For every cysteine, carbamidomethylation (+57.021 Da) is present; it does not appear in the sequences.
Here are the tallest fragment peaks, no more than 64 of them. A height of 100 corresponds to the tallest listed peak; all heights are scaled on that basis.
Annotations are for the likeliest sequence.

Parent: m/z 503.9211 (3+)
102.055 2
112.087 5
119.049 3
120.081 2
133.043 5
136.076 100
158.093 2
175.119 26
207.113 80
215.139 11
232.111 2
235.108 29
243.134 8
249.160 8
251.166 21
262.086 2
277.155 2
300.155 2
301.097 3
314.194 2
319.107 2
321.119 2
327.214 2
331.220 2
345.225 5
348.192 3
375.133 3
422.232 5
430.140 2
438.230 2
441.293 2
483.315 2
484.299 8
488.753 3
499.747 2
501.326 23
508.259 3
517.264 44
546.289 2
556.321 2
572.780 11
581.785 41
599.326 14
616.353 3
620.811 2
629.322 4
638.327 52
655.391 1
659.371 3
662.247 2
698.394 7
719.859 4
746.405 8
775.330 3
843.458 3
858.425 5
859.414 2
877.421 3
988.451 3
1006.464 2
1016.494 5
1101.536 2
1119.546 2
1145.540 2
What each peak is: 175.119 y1, 331.220 y2, 501.326 y4, 251.166 y4 2+, 616.353 y5, 438.230 y7 2+, 488.753 y8 2+, 517.264 y9 2+, 581.785 y10 2+, 638.327 y11 2+, 719.859 y12 2+, 235.108 b2, 348.192 b3, 158.093 y1-NH3, 314.194 y2-NH3, 483.315 y4-H2O, 484.299 y4-NH3, 599.326 y5-NH3, 698.394 y6-NH3, 858.425 y7-NH3, 1016.494 y9-NH3, 508.259 y9-H2O 2+, 1145.540 y10-NH3, 572.780 y10-H2O 2+, 629.322 y11-H2O 2+, 207.113 a2, 215.139 internal LE-CO, 243.134 internal LE, 249.160 internal YL-CO, 262.086 internal TC, 277.155 internal YL, 300.155 internal LEG, 301.097 internal GTC-H2O, 319.107 internal GTC, 327.214 internal GLR, 375.133 internal CVD, 102.055 imm. E, 112.087 imm. R-NH3, 133.043 imm. C(cam), 136.076 imm. Y
Candidate peptides:
  AYLEGTCVDGLRR (confidence 0.99)
PTMs: only the fixed ones
Elemental formula: C63H104N20O21S
Precursor mass error: +0.6 ppm
Matched intensity: 89%
Bonds covered: 10 of 12
Stretches of unproven order: C7-V8, G10-L11

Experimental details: The sample was taken from Homo sapiens. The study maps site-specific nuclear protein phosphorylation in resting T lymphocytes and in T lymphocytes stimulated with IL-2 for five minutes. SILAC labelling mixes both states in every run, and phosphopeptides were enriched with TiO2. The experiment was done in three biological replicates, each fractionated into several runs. Fragmentation was done with HCD.